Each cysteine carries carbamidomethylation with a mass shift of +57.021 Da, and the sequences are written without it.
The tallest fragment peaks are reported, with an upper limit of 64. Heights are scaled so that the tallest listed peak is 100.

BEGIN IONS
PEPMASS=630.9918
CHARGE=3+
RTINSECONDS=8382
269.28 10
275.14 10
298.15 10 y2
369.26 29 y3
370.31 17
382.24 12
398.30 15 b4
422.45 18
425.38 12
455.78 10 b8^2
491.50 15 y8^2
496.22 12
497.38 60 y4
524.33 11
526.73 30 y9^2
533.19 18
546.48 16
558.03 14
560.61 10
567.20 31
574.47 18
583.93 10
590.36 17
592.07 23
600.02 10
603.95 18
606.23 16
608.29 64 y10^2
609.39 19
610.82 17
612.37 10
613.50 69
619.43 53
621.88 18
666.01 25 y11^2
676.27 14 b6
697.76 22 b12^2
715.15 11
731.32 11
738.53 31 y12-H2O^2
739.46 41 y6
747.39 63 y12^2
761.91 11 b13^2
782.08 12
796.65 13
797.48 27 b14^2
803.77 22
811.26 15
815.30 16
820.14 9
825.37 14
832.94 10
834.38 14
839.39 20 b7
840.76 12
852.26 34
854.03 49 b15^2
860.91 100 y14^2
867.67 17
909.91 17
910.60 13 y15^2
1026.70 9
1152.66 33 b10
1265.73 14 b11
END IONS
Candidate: AVNLYDYANQLEQALR[Label:13C(6)15N(4)], almost certain, 99%
Formula: C77[13C]6H129N19[15N]4O27; Error: +1.3 ppm; Intensity explained: 49%; Cleavages seen: 13 of 15; Protein: UPF0342 protein NWMN_1737 (NWMN_1737, A6QI27); Residues: 2-17; Organism: Staphylococcus aureus; Observed mass: 1889.954 Da

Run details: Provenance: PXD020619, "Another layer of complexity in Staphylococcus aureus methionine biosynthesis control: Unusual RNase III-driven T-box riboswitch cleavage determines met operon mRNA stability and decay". The sample derives from Staphylococcus aureus subsp. aureus str. Newman. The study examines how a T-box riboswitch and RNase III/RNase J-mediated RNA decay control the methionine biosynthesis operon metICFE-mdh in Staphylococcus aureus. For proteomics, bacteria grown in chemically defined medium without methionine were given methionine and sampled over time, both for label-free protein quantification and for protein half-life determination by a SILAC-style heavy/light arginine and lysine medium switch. The peptides come from proteins digested with trypsin. Dissociation method: CID. Expect fragment mass errors of up to 0.5 m/z.